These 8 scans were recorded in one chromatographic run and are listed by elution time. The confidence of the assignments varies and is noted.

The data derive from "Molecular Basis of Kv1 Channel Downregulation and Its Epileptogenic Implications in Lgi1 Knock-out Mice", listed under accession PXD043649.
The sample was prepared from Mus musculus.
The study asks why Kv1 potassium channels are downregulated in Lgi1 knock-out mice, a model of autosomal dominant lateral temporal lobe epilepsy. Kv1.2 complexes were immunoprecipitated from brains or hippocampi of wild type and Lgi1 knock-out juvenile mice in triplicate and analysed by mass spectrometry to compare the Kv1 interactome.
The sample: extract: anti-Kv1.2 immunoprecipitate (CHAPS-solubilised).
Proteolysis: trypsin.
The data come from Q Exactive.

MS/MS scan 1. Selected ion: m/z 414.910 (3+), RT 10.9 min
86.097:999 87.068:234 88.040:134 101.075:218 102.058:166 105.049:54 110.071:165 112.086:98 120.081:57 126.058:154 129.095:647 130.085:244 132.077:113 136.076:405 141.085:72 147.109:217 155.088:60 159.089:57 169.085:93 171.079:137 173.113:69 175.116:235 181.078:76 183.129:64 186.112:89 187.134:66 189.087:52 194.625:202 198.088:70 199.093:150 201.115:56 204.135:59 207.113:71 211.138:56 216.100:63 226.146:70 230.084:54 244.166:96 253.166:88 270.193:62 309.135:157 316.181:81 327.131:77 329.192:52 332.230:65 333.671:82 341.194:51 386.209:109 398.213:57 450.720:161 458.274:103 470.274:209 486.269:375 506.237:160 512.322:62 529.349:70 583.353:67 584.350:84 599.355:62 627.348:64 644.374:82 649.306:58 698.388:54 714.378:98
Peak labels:
y2	332.230
b2	270.193
b4	470.274
b5	583.353
b6	698.388
y1-NH3	130.085
b2-NH3	253.166
immonium L/I	86.097
immonium D	88.040
immonium R-NH3	112.086
Peptide: LRAEIDNVK(cam)K 0.65; else LRAEIDNVKK(cam) 0.05

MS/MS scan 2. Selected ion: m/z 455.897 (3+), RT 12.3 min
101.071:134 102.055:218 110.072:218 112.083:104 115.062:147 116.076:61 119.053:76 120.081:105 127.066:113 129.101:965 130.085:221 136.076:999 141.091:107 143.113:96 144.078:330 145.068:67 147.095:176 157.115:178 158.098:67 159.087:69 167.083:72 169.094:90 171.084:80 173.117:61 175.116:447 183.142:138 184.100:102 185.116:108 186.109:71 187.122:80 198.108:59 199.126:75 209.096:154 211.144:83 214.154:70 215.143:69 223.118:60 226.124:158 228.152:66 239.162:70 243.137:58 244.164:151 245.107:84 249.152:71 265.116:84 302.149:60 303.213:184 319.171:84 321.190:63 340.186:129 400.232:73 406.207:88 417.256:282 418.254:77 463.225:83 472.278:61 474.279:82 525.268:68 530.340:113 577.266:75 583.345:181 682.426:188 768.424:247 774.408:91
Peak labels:
y1	175.116
y2	303.213
y3	417.256
y4	530.340
y6	774.408
b3	406.207
y3-NH3	400.232
y5-H2O++	321.190
immonium E	102.055
immonium Y	136.076
Peptide: NKYE(cam)DEINKR 0.45; else (cam)-NKYEDEINKR 0.15; else NK(cam)YEDEINKR 0.05

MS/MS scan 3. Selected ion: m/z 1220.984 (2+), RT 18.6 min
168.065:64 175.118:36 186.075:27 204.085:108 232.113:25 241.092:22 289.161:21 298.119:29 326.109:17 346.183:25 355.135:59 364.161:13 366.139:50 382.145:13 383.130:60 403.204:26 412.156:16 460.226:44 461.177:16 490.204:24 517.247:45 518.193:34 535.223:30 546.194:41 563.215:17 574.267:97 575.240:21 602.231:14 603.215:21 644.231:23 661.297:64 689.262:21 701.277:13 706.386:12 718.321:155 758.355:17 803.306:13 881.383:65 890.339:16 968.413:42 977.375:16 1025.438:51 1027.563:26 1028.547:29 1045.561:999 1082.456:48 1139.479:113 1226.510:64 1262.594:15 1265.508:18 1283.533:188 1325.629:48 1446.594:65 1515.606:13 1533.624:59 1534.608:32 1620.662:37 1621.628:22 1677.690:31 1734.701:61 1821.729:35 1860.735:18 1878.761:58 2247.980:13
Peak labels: none made
Peptide: no reliable match

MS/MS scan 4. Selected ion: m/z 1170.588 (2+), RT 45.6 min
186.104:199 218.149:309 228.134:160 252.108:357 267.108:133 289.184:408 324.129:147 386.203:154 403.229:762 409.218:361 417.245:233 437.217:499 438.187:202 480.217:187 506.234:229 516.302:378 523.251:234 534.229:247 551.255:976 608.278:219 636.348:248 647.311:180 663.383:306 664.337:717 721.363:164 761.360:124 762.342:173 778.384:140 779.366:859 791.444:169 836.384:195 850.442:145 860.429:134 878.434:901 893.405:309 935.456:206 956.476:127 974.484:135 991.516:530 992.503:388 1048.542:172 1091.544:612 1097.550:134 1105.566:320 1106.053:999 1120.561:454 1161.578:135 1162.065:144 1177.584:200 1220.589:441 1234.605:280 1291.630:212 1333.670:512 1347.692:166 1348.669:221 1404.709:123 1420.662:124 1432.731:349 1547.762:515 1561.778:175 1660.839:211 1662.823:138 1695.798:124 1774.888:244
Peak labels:
y2	218.149
y3	289.184
y4	403.229
y6	663.383
y7	791.444
y10	1220.589
y13	1561.778
b4	437.217
b5	551.255
b6	664.337
b7	779.366
b8	878.434
b9	991.516
b10	1120.561
b12	1420.662
b19++	1097.550
y4-NH3	386.203
b5-NH3	534.229
b6-NH3	647.311
b7-H2O	761.360
b7-NH3	762.342
b8-H2O	860.429
b9-NH3	974.484
a4	409.218
a6	636.348
a8	850.442
p-H2O++	1161.578
p-NH3++	1162.065
NI internal	228.134
HN internal	252.108
EH internal	267.108
GEH internal	324.129
HNID internal	480.217
Peptide: LGEHNIDVLEWNEQFINAAK 0.75

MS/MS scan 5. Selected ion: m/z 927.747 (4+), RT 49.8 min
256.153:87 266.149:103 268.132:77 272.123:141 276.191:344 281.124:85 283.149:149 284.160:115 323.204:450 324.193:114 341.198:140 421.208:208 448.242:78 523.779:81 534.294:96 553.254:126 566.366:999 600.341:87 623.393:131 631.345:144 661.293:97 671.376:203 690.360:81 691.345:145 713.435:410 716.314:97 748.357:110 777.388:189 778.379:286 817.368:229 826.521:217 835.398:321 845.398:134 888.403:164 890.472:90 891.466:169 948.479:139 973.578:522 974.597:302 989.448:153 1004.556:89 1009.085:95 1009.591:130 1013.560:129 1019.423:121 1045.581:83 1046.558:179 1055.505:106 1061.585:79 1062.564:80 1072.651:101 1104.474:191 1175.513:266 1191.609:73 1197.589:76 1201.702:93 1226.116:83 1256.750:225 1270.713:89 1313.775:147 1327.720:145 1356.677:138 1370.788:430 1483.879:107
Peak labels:
y5	566.366
y6	713.435
y7	826.521
y8	973.578
y9	1072.651
y11	1256.750
y12	1313.775
y13	1370.788
y14	1483.879
y19++	1009.085
PSV-H2O internal	266.149
PSV internal	284.160
PPPE internal	421.208
PPPEL internal	534.294
y19++ M+1	1009.591
Peptide: VDKTVARSTC(cam)SKPTC(cam)PPPELLGGPSVFIFPPKPK 0.40

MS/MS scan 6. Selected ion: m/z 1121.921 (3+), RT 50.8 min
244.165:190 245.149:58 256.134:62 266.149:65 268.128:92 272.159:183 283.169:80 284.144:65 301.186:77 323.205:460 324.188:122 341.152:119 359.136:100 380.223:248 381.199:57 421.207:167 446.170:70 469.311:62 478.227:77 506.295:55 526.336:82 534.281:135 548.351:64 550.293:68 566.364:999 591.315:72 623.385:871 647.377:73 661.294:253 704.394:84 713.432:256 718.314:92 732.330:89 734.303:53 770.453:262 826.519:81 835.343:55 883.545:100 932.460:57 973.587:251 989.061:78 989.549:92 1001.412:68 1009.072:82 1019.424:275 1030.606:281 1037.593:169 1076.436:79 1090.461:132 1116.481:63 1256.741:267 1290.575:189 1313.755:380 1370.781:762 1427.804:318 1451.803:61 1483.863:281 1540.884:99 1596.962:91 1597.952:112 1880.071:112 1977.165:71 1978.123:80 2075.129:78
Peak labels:
y2	244.165
y4	469.311
y5	566.364
y6	713.432
y7	826.519
y8	973.587
y11	1256.741
y12	1313.755
y13	1370.781
y14	1483.863
y15	1596.962
y17	1880.071
y18++	989.061
y19++	1037.593
b3	272.159
b9	932.460
b12	1290.575
PPK internal	323.205
PTC(cam) internal	359.136
PSTC(cam) internal	446.170
PPPE(cam) internal	478.227
PPPE(cam)L internal	591.315
PSTC(cam)SK internal	661.294
PPPE(cam)LL internal	704.394
y15 M+1	1597.952
Peptide: TVAPSTC(cam)SKPTC(cam)PPPE(cam)LLGGPSVFIFPPKPK 0.70

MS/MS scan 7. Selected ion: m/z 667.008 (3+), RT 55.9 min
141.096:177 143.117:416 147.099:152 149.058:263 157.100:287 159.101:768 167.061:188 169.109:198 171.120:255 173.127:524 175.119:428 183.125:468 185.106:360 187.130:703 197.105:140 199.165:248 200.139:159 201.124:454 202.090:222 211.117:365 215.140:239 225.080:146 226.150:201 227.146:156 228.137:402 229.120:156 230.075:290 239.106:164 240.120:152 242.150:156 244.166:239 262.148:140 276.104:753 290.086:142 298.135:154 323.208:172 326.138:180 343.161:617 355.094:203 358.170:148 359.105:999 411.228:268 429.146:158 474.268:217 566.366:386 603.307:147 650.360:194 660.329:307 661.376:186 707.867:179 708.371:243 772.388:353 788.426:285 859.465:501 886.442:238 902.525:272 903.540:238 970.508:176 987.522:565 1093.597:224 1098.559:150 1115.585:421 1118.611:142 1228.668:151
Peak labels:
y1	175.119
y4	474.268
y5	660.329
y6	788.426
y7	859.465
y8	987.522
y9	1115.585
y10	1228.668
y11++	650.360
y12++	707.867
y13++	772.388
y15++	886.442
b2	228.137
b3	343.161
y4-NH3++	229.120
y8-NH3	970.508
y9-NH3	1098.559
b3-NH3	326.138
a2	200.139
y12++ M+1	708.371
Peptide: LNDLEDALQQAKE(cam)DLAR 0.55; else LNDLEDALQQAK(cam)EDLAR 0.15

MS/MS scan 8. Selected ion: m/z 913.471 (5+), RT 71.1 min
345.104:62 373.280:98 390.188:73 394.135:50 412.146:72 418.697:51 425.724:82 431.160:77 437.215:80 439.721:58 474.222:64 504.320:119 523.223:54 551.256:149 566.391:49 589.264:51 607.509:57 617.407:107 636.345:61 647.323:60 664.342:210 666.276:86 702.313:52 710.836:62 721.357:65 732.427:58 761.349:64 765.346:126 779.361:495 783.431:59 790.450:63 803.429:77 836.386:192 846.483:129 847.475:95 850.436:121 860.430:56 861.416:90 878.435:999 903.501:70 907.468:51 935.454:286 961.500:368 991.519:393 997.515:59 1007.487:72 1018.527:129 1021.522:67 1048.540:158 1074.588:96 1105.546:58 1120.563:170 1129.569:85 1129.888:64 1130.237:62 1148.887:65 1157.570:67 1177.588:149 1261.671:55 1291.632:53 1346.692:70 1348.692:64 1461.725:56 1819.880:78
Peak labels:
y3	373.280
y4	504.320
y5	617.407
y6	732.427
y7	846.483
y8	961.500
y9	1074.588
y12	1346.692
y15++	861.416
y27+++	1048.540
y29+++	1129.569
b4	437.215
b5	551.256
b6	664.342
b7	779.361
b7++	390.188
b8	878.435
b8++	439.721
b9	991.519
b10	1120.563
b11	1177.588
b12	1291.632
b13++	710.836
b30+++	1130.237
y11-H2O++	636.345
b6-NH3	647.323
b7-H2O	761.349
b8-H2O	860.430
b13-NH3++	702.313
a8	850.436
DND internal	345.104
Peptide: LGEHNIDVLEGNEQFINAAK(lac)IITH(ox)PNFNGNTLDNDIMLIK 0.25; else LGEHNIDVLEGNEQFINAAK(lac)IITHP(ox)NFNGNTLDNDIMLIK 0.15